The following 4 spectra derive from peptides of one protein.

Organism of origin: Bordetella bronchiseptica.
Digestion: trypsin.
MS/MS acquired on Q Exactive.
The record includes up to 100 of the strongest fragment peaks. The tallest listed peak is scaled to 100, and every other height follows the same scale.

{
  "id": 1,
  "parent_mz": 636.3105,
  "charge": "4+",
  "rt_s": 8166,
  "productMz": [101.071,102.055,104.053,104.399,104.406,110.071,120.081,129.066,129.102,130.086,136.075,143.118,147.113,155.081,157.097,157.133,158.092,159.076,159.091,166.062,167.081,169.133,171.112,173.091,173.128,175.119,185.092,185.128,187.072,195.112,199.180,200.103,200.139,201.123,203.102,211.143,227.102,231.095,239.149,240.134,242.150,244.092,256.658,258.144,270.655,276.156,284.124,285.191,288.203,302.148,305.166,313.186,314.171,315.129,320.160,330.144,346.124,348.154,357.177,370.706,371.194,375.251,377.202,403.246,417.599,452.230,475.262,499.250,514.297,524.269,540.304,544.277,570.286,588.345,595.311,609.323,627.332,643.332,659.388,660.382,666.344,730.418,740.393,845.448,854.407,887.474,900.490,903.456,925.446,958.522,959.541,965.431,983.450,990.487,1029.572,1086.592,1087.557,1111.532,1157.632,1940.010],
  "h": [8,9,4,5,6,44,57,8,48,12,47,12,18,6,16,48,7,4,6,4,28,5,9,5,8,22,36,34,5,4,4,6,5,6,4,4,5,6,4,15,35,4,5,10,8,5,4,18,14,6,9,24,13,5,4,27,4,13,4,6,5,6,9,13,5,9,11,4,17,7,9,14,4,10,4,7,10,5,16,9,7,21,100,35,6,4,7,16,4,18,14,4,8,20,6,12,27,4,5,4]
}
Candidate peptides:
1. RVFHSLFATEDQKEGMAAFTEK (confidence 0.90)
Labelled peaks:
mz,ion
101.071,imm Q
102.055,imm E
104.053,imm M
110.071,imm H
120.081,b2-NH3^2+
129.102,y1-H2O
130.086,y1-NH3
147.113,y1
239.149,b2-NH3
258.144,y2-H2O
270.655,b4^2+
276.156,y2
302.148,int(FAT-H2O)
305.166,b5-H2O^2+
314.171,b5^2+
320.160,int(FAT)
346.124,int(TED)
375.251,a3
377.202,y3
403.246,b3
524.269,y4
540.304,b4
595.311,y5
609.323,b5-H2O
627.332,b5
666.344,y6
854.407,y8
887.474,b7
958.522,b8
965.431,y9-H2O
983.450,y9
1111.532,y10
Likely interfering peptide: LAGAIDAAIAQTR, 2+, precursor 635.86. Ions: y1 175.119, b2 185.128, b3 242.150, b4 313.186, y4 475.262, y5 588.345, y7 730.418, y8 845.448, y10 1029.572, y11 1086.592, y12 1157.632

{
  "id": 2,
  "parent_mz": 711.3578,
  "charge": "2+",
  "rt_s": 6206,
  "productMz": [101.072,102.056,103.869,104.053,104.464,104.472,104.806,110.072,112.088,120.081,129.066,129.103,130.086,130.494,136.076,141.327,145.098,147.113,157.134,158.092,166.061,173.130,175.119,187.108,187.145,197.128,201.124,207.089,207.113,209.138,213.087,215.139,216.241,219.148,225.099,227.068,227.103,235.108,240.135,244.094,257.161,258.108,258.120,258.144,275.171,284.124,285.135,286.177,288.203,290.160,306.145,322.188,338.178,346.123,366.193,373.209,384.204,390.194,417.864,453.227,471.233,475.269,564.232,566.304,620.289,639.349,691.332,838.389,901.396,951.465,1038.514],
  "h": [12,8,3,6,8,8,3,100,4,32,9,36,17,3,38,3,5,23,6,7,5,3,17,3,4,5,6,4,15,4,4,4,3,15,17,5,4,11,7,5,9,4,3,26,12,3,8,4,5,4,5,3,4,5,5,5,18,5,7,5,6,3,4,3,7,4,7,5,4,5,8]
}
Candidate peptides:
1. VFHSLFATEDQK (confidence 0.99)
Labelled peaks:
mz,ion
101.072,imm Q
102.056,imm E
110.072,imm H
120.081,imm F
129.103,y1-H2O
130.086,y1-NH3
147.113,y1
173.130,int(SL-CO)
201.124,int(SL)
207.089,int(HS-H2O)
219.148,a2
225.099,int(HS)
244.094,int(DQ)
257.161,y2-H2O
258.144,y2-NH3
275.171,y2
285.135,int(FH)
346.123,int(TED)
366.193,b6^2+
384.204,b3
390.194,y3
453.227,b4-H2O
471.233,b4
566.304,b5-H2O
620.289,y5
691.332,y6
838.389,y7
951.465,y8
1038.514,y9

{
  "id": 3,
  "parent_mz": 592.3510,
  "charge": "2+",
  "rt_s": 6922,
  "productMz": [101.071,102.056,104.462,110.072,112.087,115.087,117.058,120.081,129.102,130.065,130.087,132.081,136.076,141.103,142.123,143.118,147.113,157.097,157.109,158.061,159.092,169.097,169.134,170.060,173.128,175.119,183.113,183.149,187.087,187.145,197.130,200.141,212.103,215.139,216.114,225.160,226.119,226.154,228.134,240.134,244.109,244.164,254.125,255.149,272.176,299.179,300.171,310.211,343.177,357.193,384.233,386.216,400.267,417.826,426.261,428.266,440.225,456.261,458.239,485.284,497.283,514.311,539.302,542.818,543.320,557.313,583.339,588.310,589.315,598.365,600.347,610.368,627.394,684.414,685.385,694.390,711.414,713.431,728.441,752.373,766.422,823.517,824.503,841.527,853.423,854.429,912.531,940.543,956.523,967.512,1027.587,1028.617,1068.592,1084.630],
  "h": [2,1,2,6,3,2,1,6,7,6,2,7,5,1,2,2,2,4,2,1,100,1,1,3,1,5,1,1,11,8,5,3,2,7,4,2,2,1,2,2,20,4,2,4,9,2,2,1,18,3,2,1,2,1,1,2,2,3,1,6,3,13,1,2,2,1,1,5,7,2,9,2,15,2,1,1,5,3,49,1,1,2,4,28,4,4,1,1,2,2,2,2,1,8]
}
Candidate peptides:
1. VGWLTLNRPK (confidence 0.99)
Labelled peaks:
mz,ion
112.087,imm R-NH3
129.102,a2
130.087,y1-NH3
147.113,y1
157.097,b2
159.092,imm W
187.145,int(LT-CO)
197.130,int(LT-H2O)
200.141,int(LN-CO)
215.139,int(LT)
216.114,int(GW-CO)
226.154,y2-H2O
228.134,int(LN)
244.109,int(GW)
244.164,y2
272.176,int(WL-CO)
300.171,int(WL)
343.177,b3
357.193,int(GWL)
384.233,int(LNR)
400.267,y3
428.266,a4
456.261,b4
458.239,int(GWLT)
485.284,int(TLNR)
497.283,y4-NH3
514.311,y4
539.302,b5-H2O
542.818,y9^2+
543.320,y9^2+ 13C
557.313,b5
610.368,y5-NH3
627.394,y5
711.414,y6-NH3
728.441,y6
766.422,b7-H2O
823.517,y7-H2O
824.503,y7-NH3
841.527,y7
940.543,b8
1084.630,y9

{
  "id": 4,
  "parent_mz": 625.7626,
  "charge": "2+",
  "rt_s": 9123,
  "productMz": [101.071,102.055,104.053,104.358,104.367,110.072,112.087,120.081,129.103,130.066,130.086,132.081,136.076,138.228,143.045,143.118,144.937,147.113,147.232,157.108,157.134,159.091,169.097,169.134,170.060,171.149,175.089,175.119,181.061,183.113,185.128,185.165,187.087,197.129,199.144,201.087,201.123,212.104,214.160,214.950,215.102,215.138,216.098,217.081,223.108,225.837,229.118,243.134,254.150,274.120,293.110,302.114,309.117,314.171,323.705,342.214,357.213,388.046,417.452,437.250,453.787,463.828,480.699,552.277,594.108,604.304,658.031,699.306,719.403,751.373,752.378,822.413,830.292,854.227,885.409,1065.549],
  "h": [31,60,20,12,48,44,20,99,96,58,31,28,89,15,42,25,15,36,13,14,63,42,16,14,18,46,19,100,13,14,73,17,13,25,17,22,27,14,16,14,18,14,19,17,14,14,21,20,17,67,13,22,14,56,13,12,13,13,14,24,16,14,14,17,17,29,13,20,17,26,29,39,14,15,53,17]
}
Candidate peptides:
1. DWSYM(+15.99)DVYR (confidence 0.99)
Labelled peaks:
mz,ion
104.053,imm M
112.087,imm R-NH3
136.076,imm Y
157.108,y1-H2O
159.091,imm W
175.119,y1
274.120,a2
302.114,b2
437.250,y3
552.277,y4
699.306,y5
885.409,y7-CH4SO

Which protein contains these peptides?
Enoyl-CoA hydratase/isomerase family protein (L490_4440, A0ABR4RLN0).

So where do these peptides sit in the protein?
VGWLTLNRPK (14-23), DWSYMDVYR (72-80), RVFHSLFATEDQKEGMAAFTEK (229-250), VFHSLFATEDQK (230-241).

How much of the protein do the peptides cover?
Covered: 41 of 258 residues = 16%.